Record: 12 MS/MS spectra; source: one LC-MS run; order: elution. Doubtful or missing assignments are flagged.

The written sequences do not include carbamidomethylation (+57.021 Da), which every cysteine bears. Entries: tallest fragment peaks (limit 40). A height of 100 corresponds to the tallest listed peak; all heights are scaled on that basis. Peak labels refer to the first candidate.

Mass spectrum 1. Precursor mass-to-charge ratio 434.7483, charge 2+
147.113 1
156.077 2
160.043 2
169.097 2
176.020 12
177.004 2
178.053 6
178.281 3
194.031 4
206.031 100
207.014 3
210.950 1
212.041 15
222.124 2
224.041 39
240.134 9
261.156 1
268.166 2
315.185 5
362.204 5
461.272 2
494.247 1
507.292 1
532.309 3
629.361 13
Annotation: 147.113 y1 +K | 261.156 y2 +N | 362.204 y3 +T | 461.272 y4 +V | 532.309 y5 +A | 629.361 y6 +P | 315.185 y6²⁺ | 240.134 b2 +[Gln->pyro-Glu]-QK | 507.292 b5 +PAV | 222.124 b2-H2O
Matches: {"[Gln->pyro-Glu]-QKPAVTNK": "confident"}

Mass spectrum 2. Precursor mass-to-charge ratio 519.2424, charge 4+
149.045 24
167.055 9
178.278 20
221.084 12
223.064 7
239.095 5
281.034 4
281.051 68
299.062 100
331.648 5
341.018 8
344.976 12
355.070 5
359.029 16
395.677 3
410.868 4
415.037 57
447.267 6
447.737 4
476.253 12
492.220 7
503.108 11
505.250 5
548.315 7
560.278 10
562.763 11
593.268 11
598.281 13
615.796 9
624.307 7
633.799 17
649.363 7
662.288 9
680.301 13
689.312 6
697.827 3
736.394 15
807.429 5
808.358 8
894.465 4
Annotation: 447.267 y4 | 548.315 y5 +T | 649.363 y6 +T | 736.394 y7 +S | 807.429 y8 +A | 894.465 y9 +S | 447.737 y9²⁺ | 505.250 y10²⁺ +D | 562.763 y11²⁺ +D | 598.281 y12²⁺ +A | 633.799 y13²⁺ +A | 697.827 y14²⁺ +Q | 492.220 b4 | 593.268 b5 +T | 680.301 b6 +S | 808.358 b7 +Q | 689.312 y14-NH3²⁺ | 662.288 b6-H2O | 331.648 b6-H2O²⁺ | 395.677 b7-H2O²⁺
Matches: {"YRGDTSQAADDSASTTGSRK": "confident"}
Source protein: Zinc finger and BTB domain-containing protein 1 (ZBTB1, Q9Y2K1)
Position in protein: 284-303

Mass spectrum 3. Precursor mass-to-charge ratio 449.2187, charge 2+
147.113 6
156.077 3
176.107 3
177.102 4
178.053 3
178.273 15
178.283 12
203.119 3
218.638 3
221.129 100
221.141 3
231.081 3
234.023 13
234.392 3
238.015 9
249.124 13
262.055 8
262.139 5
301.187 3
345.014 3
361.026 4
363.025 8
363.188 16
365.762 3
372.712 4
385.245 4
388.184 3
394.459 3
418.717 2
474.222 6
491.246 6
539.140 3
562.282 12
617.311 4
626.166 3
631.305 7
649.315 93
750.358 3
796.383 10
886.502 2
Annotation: 147.113 y1 +K | 262.139 y2 +D | 363.188 y3 +T | 491.246 y4 +Q | 562.282 y5 +A | 649.315 y6 +S | 796.383 y7 +F | 249.124 b2 +TF | 474.222 y4-NH3 | 631.305 y6-H2O | 221.129 a2 | 388.184 SAQT internal
Matches: {"TFSAQTDK": "confident"}
Source protein: Zinc finger and BTB domain-containing protein 1 (ZBTB1, Q9Y2K1)
Position in protein: 276-283

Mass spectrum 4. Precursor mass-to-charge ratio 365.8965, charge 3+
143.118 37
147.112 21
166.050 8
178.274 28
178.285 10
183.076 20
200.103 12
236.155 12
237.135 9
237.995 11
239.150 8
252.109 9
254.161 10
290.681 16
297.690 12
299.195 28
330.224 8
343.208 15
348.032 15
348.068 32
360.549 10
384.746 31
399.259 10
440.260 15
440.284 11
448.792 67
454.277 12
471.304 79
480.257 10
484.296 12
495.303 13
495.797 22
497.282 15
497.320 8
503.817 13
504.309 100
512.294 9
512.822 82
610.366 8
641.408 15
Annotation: 147.112 y1 +K | 471.304 y4 +PRA | 236.155 y4²⁺ | 641.408 y6 +GL | 399.259 y7²⁺ +R | 448.792 y8²⁺ +V | 512.822 y9²⁺ +Q | 200.103 b2 +AQ | 512.294 b5 +VRG | 454.277 y4-NH3 | 440.284 y8-NH3²⁺ | 504.309 y9-NH3²⁺ | 183.076 b2-NH3 | 484.296 a5 | 254.161 PR internal
Matches: {"AQVRGLPRAK": "confident"}

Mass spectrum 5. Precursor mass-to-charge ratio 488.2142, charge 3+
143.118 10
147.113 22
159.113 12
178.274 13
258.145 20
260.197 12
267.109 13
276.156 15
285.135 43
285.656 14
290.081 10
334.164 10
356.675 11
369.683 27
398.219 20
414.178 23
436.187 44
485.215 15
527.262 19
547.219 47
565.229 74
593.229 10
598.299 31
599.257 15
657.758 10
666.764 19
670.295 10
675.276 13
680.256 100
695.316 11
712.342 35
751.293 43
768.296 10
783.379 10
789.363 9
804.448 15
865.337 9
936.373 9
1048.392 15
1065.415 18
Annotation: 147.113 y1 +K | 276.156 y2 +E | 436.187 y3 +C | 565.229 y4 +E | 680.256 y5 +D | 751.293 y6 +A | 865.337 y7 +N | 936.373 y8 +A | 1065.415 y9 +E | 675.276 y11²⁺ +FH | 398.219 b3 +IFH | 527.262 b4 +E | 598.299 b5 +A | 712.342 b6 +N | 356.675 b6²⁺ | 783.379 b7 +A | 258.145 y2-H2O | 547.219 y4-H2O | 1048.392 y9-NH3 | 593.229 y10-NH3²⁺ | 666.764 y11-NH3²⁺ | 695.316 b6-NH3 | 267.109 HE internal | 285.135 FH internal | 290.081 EC internal | 414.178 FHE internal | 485.215 FHEA internal
Matches: {"IFHEANADECEK": "confident"}
Source protein: Breast cancer type 2 susceptibility protein (BRCA2, P51587)
Position in protein: 332-343

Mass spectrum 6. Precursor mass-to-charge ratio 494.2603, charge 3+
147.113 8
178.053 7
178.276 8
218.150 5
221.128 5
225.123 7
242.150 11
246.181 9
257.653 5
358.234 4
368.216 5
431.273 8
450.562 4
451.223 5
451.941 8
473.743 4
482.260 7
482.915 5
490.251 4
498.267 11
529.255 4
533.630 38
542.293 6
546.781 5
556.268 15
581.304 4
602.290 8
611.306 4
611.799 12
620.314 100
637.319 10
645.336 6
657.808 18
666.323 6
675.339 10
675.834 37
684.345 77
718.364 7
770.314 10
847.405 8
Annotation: 147.113 y1 +K | 431.273 y3 +RQ | 482.260 y7²⁺ | 546.781 y8²⁺ +E | 620.314 y9²⁺ +F | 684.345 y10²⁺ +Q | 242.150 b2 +IQ | 473.743 y7-NH3²⁺ | 611.306 y9-H2O²⁺ | 611.799 y9-NH3²⁺ | 675.339 y10-H2O²⁺ | 675.834 y10-NH3²⁺ | 225.123 b2-NH3
Matches: {"IQFERNFDRQK": "confident"}
Source protein: U3 small nucleolar RNA-associated protein 4 homolog (UTP4, Q969X6)
Position in protein: 135-145
Another precursor seems to contribute: KPGQSFQEQVEHYRDK/4 at m/z 494.75, with 498.267 b5 | 581.304 y4 | 645.336 b6 | 718.364 y5 | 847.405 y6

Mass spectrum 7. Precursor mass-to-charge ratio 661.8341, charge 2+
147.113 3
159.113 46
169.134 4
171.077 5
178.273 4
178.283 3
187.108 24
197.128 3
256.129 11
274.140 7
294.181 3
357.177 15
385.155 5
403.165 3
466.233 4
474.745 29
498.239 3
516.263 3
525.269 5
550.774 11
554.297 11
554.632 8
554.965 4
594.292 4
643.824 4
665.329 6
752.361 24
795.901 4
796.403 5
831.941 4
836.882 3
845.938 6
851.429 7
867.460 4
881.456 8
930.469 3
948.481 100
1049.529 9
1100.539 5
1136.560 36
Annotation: 147.113 y1 +K | 466.233 y4 +MTS | 594.292 y5 +Q | 665.329 y6 +A | 752.361 y7 +S | 851.429 y8 +V | 948.481 y9 +P | 474.745 y9²⁺ | 1049.529 y10 +T | 525.269 y10²⁺ | 1136.560 y11 +S | 187.108 b2 +SV | 274.140 b3 +S | 930.469 y9-H2O | 516.263 y10-H2O²⁺ | 256.129 b3-H2O | 357.177 b4-H2O | 159.113 a2 | 169.134 PV-CO internal | 197.128 PV internal
Matches: {"SVSTPVSAQMTSK": "confident"}
Source protein: Breast cancer type 2 susceptibility protein (BRCA2, P51587)
Position in protein: 3239-3251

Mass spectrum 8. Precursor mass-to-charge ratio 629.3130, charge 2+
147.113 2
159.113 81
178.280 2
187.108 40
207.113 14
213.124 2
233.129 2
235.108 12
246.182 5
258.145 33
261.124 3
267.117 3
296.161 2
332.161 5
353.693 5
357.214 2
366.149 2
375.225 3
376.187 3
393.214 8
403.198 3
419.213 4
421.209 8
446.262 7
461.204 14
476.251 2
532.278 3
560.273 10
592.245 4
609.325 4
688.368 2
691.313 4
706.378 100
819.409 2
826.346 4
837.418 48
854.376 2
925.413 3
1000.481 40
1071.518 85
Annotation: 147.113 y1 +K | 246.182 y2 +V | 375.225 y3 +E | 446.262 y4 +A | 609.325 y5 +Y | 706.378 y6 +P | 353.693 y6²⁺ | 837.418 y7 +M | 419.213 y7²⁺ | 1000.481 y8 +Y | 1071.518 y9 +A | 187.108 b2 +SV | 258.145 b3 +A | 421.209 b4 +Y | 357.214 y3-H2O | 296.161 y5-H2O²⁺ | 688.368 y6-H2O | 819.409 y7-H2O | 403.198 b4-H2O | 159.113 a2 | 393.214 a4 | 207.113 AY-CO internal | 233.129 PY-CO internal | 235.108 AY internal | 261.124 PY internal | 332.161 PYA internal | 366.149 AYM internal | 461.204 PYAE internal | 560.273 PYAEV internal
Matches: {"SVAYMPYAEVK": "confident"}
Source protein: Nuclear receptor co-repressor 1 (Ncor1, Q3UV08)
Position in protein: 611-621

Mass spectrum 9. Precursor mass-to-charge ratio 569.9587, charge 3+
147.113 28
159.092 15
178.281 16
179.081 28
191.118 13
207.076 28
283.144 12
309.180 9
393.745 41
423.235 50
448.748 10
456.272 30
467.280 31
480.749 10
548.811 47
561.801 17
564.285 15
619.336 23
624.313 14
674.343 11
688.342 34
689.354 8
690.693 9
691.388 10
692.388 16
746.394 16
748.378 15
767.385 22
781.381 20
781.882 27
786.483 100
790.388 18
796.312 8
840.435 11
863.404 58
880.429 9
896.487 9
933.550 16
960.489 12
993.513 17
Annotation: 147.113 y1 +K | 309.180 y4²⁺ +RQW | 746.394 y5 +E | 423.235 y6²⁺ +V | 960.489 y7 +D | 480.749 y7²⁺ | 456.272 b3 +RWI | 619.336 b4 +Y | 748.378 b5 +E | 863.404 b6 +D | 624.313 b9²⁺ +VER | 688.342 b10²⁺ +Q | 781.381 b11²⁺ +W | 674.343 y10-H2O²⁺ | 767.385 y11-H2O²⁺ | 564.285 parent-NH3³⁺ | 159.092 immonium W | 781.882 b11²⁺ isotope
Matches: {"RWIYEDVERQWK": "confident"}
Source protein: Calumenin (CALU, O43852)
Position in protein: 103-114

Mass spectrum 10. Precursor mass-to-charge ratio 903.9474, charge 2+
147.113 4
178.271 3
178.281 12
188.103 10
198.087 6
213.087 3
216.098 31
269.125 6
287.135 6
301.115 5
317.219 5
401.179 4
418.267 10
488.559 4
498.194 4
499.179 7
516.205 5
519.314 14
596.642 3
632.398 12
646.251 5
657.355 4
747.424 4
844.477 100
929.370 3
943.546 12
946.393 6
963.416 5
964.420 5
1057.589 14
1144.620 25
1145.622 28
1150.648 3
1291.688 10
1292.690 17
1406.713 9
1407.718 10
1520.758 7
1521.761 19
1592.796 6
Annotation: 147.113 y1 +K | 317.219 y3 +GL | 418.267 y4 +T | 519.314 y5 +T | 632.398 y6 +I | 747.424 y7 +D | 844.477 y8 +P | 943.546 y9 +V | 1057.589 y10 +N | 1144.620 y11 +S | 1291.688 y12 +F | 1406.713 y13 +D | 1520.758 y14 +N | 216.098 b2 +NT | 287.135 b3 +A | 401.179 b4 +N | 516.205 b5 +D | 963.416 b9 | 198.087 b2-H2O | 269.125 b3-H2O | 498.194 b5-H2O | 499.179 b5-NH3 | 646.251 b6-NH3 | 946.393 b9-NH3 | 188.103 a2 | 213.087 PD internal | 301.115 AND internal | 964.420 b9 isotope | 1145.622 y11 isotope | 1407.718 y13 isotope
Matches: {"NTANDFSNVPDITTGLK": "confident"}
Source protein: Rho guanine nucleotide exchange factor TIAM2 (TIAM2, Q8IVF5)
Position in protein: 1018-1034

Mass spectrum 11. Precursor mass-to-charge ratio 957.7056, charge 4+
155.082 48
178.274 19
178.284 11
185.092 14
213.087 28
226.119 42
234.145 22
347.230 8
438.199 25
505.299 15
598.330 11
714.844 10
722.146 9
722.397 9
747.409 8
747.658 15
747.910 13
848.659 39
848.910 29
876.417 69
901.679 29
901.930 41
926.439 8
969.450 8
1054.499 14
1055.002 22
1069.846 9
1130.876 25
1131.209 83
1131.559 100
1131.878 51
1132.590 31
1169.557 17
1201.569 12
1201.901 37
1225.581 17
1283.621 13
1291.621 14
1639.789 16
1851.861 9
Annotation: 234.145 y2 +SK | 347.230 y3 +L | 505.299 y5 +SA | 1291.621 y12 | 714.844 y13²⁺ +H | 876.417 y16²⁺ +PPE | 969.450 y18²⁺ +GE | 1054.499 y20²⁺ +GI | 1130.876 y32³⁺ | 1201.569 y34³⁺ +PD | 155.082 b2 +GP | 226.119 b3 +A | 438.199 b5 +PD | 1055.002 y20²⁺ isotope | 1131.209 y32³⁺ isotope | 1201.901 y34³⁺ isotope
Matches: {"GPAPDPSAQDELGRTLDGIGEPPEHCPETEAVSALSK": "probable"}
Source protein: Phosphatidylinositol-3,5-bisphosphate 3-phosphatase MTMR4 (MTMR4, Q9NYA4)
Position in protein: 730-766

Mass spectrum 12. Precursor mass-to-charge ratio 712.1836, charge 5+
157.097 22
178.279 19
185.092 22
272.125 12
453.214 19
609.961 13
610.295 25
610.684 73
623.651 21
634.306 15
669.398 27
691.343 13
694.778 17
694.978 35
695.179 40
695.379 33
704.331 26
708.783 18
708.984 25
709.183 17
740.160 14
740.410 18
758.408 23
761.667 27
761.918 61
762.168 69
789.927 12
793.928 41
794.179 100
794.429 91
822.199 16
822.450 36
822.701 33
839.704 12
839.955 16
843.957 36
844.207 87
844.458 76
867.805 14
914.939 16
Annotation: 844.458 y7 | 610.684 y16³⁺ | 694.778 y32⁵⁺ | 185.092 b2 +SP | 272.125 b3 +S | 157.097 a2 | 708.783 parent-NH3⁵⁺ | 694.978 y32⁵⁺ isotope | 695.179 y32⁵⁺ 2nd isotope | 695.379 y32⁵⁺ 3rd isotope | 708.984 parent-NH3⁵⁺ isotope | 709.183 parent-NH3⁵⁺ 2nd isotope
Matches: {"SPSLESLSRPPSLGFGDTRLLSASTRAWKPQSK": "possible"}

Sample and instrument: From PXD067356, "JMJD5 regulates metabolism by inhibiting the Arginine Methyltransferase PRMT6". The study's record names Homo sapiens and Mus musculus. The sample: genotype: JMJD5 wild type. Protease used: trypsin. Acquisition details: instrument Orbitrap Fusion Lumos, fragmentation HCD.